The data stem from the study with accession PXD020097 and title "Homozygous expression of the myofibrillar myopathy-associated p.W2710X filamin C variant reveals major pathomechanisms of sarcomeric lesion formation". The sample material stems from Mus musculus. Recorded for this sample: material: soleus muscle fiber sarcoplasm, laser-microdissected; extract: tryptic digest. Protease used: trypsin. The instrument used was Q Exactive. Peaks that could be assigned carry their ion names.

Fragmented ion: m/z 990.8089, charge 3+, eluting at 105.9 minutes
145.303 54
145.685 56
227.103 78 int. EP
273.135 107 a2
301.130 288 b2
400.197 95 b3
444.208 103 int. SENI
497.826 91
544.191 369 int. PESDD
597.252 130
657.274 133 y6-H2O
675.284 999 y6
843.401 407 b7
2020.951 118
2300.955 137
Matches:
* [Carbamidomethyl]-GWVSENIPVVITTEPTEDATVPESDDL [speculative, 35%]
Observed mass: 2969.405 Da